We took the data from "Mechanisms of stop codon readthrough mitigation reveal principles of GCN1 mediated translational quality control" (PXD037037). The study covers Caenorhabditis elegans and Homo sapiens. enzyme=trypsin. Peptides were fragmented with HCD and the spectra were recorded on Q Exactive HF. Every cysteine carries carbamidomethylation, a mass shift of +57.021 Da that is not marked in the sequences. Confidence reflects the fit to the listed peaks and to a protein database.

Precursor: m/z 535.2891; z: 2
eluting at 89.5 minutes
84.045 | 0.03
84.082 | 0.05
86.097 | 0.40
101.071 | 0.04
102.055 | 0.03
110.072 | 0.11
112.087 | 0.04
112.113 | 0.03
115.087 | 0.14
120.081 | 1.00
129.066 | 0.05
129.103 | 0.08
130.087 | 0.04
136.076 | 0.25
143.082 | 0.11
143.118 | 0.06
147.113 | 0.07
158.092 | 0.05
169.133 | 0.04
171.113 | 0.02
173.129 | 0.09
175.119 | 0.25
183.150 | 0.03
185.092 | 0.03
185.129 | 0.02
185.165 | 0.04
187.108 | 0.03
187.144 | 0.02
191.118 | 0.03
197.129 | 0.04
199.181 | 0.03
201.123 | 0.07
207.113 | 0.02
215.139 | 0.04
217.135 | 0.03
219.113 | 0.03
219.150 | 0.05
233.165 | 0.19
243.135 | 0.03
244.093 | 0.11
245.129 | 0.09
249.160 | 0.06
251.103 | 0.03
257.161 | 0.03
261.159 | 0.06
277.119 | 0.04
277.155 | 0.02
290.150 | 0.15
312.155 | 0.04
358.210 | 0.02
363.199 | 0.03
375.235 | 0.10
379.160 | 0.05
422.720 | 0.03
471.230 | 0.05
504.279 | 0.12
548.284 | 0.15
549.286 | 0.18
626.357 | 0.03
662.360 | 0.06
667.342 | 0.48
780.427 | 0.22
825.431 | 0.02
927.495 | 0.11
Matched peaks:
ion	m/z
y1	175.119
y3	375.235
y4	504.279
y5	667.342
y6	780.427
y7	927.495
b2	143.082
b3	290.150
y1-NH3	158.092
y2-NH3	257.161
y3-NH3	358.210
b5-H2O	548.284
a2	115.087
internal TV-CO	173.129
internal AF-CO	191.118
internal TV	201.123
internal AF	219.113
internal FL-CO	233.165
internal LY-CO	249.160
internal FL	261.159
internal LY	277.155
immonium E-H2O	84.045
immonium L/I	86.097
immonium E	102.055
immonium R-NH3	112.087
immonium F	120.081
immonium Y	136.076
Interpretation: AAFLYETVR
Match confidence: 99%
Modified residues: none
Calculated mass: 1068.5604 Da
Matched intensity: 71%
Backbone bonds with an ion: 6 of 8
From protein: Vitellogenin-6 (vit-6, P18948)
Residues: 853-861
Precursor neutral mass: 1068.564 Da
Termini: one end was not made by the enzyme
Stretches of unproven order: T7-V8